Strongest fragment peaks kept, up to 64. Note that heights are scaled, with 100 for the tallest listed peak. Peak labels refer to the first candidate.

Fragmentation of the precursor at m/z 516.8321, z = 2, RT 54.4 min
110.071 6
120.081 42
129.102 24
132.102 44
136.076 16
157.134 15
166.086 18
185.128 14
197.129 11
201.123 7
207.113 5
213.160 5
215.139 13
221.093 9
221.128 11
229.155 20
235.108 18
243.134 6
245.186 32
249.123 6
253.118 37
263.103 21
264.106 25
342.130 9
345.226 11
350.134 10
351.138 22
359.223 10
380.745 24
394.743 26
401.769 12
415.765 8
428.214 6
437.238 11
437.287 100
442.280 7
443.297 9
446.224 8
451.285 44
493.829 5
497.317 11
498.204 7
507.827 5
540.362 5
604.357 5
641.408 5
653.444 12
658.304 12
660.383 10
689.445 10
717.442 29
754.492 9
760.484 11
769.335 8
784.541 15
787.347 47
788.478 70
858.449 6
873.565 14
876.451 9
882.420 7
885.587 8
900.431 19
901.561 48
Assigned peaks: y1 132.102, y2 245.186, y7 784.541, y8 885.587, y8++ 443.297, b2 249.123, b5 604.357, b6 717.442, b6++ 359.223, b7 788.478, b7++ 394.743, b8 901.561, b8++ 451.285, b8-H2O++ 442.280, a2 221.128, a6 689.445, a7 760.484, a8 873.565, precursor-H2O++ 507.827, immonium F 120.081
Best hit: FTKRAIALI
Chance of being right: 99%
Other possibilities: none
Modified residues: none
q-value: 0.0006
Measured neutral mass: 1031.650 Da
Order not fixed by the main ion series: K3-A5

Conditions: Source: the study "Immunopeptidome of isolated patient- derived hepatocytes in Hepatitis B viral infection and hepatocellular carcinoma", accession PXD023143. The sample was prepared from Homo sapiens. Sample details: extract: HLA-I bound peptides (immunoprecipitation). No protease digestion was performed before the peptides were measured. Run on Orbitrap Fusion Lumos, fragmented with HCD.